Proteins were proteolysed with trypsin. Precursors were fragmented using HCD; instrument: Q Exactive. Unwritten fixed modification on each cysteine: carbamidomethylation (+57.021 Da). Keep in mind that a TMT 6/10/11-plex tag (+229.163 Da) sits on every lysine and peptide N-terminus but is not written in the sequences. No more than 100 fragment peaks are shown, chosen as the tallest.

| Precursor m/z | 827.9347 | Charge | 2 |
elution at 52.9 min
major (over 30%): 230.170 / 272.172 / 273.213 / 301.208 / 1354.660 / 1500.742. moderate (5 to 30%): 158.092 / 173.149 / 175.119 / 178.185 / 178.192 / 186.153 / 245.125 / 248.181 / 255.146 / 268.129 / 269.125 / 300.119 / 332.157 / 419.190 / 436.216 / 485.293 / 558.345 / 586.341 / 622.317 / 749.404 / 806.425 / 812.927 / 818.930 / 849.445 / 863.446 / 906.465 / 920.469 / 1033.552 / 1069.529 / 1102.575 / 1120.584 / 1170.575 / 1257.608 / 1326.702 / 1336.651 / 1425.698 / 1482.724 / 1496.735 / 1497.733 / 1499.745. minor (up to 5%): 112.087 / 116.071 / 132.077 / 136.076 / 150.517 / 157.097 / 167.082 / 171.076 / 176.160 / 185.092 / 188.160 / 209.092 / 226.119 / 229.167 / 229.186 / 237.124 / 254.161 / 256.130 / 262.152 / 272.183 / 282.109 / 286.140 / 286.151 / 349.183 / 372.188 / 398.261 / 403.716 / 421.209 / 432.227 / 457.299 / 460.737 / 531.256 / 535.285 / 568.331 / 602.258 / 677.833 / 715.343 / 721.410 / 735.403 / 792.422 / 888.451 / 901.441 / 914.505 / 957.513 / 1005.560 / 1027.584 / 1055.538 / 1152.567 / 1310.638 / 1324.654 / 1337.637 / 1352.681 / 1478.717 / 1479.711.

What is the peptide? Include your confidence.
#1 APSTYGGGLSVSSSR [0.99]

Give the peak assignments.
230.170 intact tag | 1354.660 y14 | 301.208 b1 | 273.213 a1 | 906.465 y10 | 175.119 y1 | 920.469 b8 | 1069.529 y11 | 1257.608 y13 | 586.341 b4 | 1336.651 y14-H2O | 1170.575 y12 | 1120.584 b10 | 268.129 PST-H2O internal | 1033.552 b9 | 436.216 y4 | 158.092 y1-NH3 | 245.125 y2-NH3 | 485.293 b3 | 818.930 precursor-H2O++ | 849.445 y9 | 863.446 b7 | 749.404 b5 | 1102.575 b10-H2O | 558.345 a4 | 806.425 b6 | 332.157 y3-NH3 | 419.190 y4-NH3 | 622.317 y6 | 792.422 y8 | 535.285 y5 | 677.833 y14++ | 349.183 y3 | 721.410 a5 | 262.152 y2 | 185.092 PS internal | 398.261 b2 | 1005.560 a9 | 568.331 b4-H2O | 286.140 PST internal | 167.082 PS-H2O internal | 136.076 immonium Y | 157.097 PS-CO internal | 1337.637 y14-NH3 | 457.299 a3 | 888.451 y10-H2O | 112.087 immonium R-NH3 | 735.403 y7 | 1152.567 y12-H2O

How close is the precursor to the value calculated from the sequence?
The expected m/z is 827.9335, making the error +1.4 ppm.